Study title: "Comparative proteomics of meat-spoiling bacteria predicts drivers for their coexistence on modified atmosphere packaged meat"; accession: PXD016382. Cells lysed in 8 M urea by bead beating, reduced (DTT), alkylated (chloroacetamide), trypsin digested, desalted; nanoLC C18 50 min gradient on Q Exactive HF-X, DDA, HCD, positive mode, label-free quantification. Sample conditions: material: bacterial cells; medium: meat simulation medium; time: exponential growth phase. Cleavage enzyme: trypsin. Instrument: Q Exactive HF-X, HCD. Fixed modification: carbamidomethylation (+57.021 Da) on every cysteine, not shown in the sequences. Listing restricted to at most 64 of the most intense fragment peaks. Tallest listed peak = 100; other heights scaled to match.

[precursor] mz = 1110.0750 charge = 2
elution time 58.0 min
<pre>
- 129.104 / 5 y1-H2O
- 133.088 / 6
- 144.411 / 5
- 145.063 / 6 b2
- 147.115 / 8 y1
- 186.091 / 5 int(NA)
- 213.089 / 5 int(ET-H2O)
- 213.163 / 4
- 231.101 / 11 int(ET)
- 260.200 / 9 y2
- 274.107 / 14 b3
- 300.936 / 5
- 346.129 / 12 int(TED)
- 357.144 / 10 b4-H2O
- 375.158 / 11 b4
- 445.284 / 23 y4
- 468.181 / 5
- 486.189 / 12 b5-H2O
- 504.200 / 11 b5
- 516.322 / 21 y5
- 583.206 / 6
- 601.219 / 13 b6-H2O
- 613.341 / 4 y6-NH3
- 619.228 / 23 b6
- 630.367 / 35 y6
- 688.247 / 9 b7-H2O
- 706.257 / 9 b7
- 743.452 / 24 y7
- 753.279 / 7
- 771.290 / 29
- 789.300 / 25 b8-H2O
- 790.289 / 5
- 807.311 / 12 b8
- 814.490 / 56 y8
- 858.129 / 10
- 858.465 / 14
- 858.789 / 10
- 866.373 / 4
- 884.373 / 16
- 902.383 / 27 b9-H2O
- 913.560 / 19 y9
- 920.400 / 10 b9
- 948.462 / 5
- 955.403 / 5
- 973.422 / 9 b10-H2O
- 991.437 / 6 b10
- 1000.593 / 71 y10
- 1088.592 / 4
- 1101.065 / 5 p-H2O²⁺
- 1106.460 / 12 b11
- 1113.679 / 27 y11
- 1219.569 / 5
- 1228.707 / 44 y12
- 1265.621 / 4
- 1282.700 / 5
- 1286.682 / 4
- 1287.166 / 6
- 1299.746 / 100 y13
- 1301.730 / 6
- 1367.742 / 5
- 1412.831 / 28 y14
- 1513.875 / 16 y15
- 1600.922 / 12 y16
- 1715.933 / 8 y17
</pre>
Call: SGETEDSTIADISVALNAGQIK (prob. 99%)
Chemical formula: C92H155N25O38
Monoisotopic mass: 2218.0965 Da
Matched intensity: 81%
Bond coverage: 19 of 21
Residues whose order the peaks leave open: S1-G2, G19-Q20